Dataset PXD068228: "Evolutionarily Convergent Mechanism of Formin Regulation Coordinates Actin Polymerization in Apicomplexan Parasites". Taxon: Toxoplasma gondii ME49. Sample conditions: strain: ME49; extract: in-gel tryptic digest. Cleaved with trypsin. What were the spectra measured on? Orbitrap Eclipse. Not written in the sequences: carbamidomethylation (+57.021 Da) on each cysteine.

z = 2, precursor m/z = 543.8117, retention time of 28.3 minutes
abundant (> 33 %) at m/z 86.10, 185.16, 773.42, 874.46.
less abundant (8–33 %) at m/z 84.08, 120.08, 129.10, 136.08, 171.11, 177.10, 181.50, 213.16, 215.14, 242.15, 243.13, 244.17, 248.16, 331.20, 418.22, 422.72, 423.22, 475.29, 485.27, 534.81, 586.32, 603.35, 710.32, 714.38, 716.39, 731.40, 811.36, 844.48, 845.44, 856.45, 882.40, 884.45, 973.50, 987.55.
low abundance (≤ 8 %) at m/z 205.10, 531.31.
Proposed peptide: VLTGGGALSSPK (firm)
Modified residues: none
Formula: C47H83N13O16
Monoisotopic mass: 1085.6081 Da
Backbone bonds with an ion: 8 of 11
Protein match: CW-type Zinc Finger protein (TGME49_221200, S8GJC2)
Neutral mass: 1085.609 Da
Assignments: 244.17 y2 | 331.20 y3 | 531.31 y5 | 716.39 y8 | 773.42 y9 | 874.46 y10 | 987.55 y11 | 213.16 b2 | 485.27 b6 | 129.10 y1-H2O | 856.45 y10-H2O | 185.16 a2 | 534.81 precursor-H2O++ | 215.14 int. LT | 242.15 int. GAL | 84.08 K-NH3 immonium | 86.10 L/I immonium